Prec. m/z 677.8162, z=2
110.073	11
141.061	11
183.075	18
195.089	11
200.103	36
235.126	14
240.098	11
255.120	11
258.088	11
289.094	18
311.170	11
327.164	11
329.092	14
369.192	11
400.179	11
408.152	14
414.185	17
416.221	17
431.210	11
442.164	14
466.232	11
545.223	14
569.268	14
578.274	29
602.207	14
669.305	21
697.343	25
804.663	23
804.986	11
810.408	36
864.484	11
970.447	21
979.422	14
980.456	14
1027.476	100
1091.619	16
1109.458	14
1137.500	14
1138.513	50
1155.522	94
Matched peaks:
183.075 → b2-NH3
200.103 → b2
545.223 → b5
578.274 → y9++
669.305 → p-NH3++
697.343 → y5
810.408 → y6
970.447 → y7
1027.476 → y8
1109.458 → b9
1138.513 → y9-NH3
1155.522 → y9
Putative IDs:
* AQQGC[Carbamidomethyl]LC[Carbamidomethyl]QYVK: 99%
Monoisotopic mass: 1353.6169 Da
Error: +0.7 ppm
Bonds covered: 6 of 10
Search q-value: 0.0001
Precursor neutral mass: 1353.618 Da

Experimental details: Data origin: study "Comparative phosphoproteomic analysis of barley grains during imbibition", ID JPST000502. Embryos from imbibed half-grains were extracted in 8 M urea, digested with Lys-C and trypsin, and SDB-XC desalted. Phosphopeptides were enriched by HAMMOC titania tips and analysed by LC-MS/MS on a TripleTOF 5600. Sample conditions: organism: Hordeum vulgare; strain: Golden Promise; material: embryo; extract: phosphopeptide enrichment (HAMMOC, titania). Enzyme used for proteolysis: trypsin. These spectra were measured on TripleTOF 5600.